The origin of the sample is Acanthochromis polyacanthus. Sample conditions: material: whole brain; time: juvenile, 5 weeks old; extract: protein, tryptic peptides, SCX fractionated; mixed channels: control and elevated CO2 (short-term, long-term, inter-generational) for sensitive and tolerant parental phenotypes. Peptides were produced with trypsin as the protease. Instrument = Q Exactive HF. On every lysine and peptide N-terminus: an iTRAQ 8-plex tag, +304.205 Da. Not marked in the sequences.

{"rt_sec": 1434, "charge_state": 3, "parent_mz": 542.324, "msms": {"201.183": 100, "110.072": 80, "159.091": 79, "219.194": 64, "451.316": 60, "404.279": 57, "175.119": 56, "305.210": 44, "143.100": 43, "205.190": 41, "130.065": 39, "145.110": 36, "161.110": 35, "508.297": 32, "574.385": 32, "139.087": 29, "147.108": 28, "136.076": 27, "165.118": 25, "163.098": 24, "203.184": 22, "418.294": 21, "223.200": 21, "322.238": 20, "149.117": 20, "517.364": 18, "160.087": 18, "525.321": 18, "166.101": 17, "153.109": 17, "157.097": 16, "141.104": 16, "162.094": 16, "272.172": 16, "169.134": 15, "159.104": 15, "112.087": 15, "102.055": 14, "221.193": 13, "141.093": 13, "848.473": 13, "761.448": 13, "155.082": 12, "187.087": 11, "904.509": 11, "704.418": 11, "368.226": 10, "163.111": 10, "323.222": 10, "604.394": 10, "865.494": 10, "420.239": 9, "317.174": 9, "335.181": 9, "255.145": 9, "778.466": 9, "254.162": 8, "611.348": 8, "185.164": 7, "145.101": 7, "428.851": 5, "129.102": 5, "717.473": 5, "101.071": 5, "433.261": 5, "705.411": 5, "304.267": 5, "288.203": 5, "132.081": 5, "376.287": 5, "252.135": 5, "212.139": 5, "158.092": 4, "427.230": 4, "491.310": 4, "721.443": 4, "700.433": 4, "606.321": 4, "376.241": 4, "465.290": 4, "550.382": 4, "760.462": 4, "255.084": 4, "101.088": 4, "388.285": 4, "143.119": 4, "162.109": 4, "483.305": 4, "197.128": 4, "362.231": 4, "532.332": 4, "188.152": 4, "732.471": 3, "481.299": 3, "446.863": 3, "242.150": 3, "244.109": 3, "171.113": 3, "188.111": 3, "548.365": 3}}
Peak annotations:
y1 +R	175.119
y2 +P	272.172
y4 +PR	525.321
y6 +PV	721.443
y7 +G	778.466
y8 +S	865.494
y8 2+	433.261
y11 2+ +LGW	611.348
b1 +V	404.279
b2 +L	517.364
b3 +G	574.385
b4 +W	760.462
b6 +SG	904.509
y1-NH3	158.092
y2-H2O	254.162
y2-NH3	255.145
y4-NH3	508.297
y6-NH3	704.418
y7-NH3	761.448
y8-NH3	848.473
a1	376.287
a4	732.471
R-NH3 immonium	112.087
W immonium	159.091
cleaved tag	305.210
Ranking:
  VLGWSGPVPRPR (prob. 0.99)
PTMs: only the fixed ones | Molecular formula: C68[13C]7H121N22[15N]O17 | Monoisotopic mass: 1623.9516 Da | Share of listed intensity explained: 30% | Backbone bonds with an ion: 9 of 11 | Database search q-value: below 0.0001 | Residues the ladder does not order: P7-V8, P9-R10